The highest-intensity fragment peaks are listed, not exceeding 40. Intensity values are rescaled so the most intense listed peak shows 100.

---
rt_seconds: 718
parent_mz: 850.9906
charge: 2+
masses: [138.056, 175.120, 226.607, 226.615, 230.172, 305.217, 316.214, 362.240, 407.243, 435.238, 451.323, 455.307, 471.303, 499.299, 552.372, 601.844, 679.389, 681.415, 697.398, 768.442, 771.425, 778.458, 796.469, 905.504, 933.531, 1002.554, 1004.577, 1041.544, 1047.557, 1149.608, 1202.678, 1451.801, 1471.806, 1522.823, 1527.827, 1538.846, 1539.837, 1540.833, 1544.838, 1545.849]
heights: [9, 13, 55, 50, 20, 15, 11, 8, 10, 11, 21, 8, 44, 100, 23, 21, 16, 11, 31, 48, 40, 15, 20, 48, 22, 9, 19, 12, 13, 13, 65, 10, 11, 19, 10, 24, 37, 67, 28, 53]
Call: (tmtpro)-GHPTVHSETK(tmtpro)
Match probability: 99%
Formula: C62[13C]14H123N17[15N]4O22 | Monoisotopic mass: 1699.9503 Da | Mass error: +9.6 ppm | Matched intensity: 53% | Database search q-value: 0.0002 | Protein match: Disintegrin and metalloproteinase domain-containing protein 11 (Adam11, Q9R1V4) | Species: Mus musculus
Ions assigned: 305.217 intact tag; 362.240 b1; 435.238 internal HPTV; 451.323 y1; 471.303 a2; 499.299 b2; 552.372 y2; 601.844 y8++; 679.389 b4-H2O; 681.415 y3; 697.398 b4; 768.442 y4; 778.458 b5-H2O; 796.469 b5; 905.504 y5; 933.531 b6; 1002.554 b7-H2O; 1004.577 y6; 1149.608 b8; 1202.678 y8

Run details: Derived from Mus musculus. The sample: run type: fraction series; material: neocortex; fraction: basic pH fraction 64. The proteins were cleaved with trypsin. Recorded with HCD fragmentation (instrument: Orbitrap Exploris 480).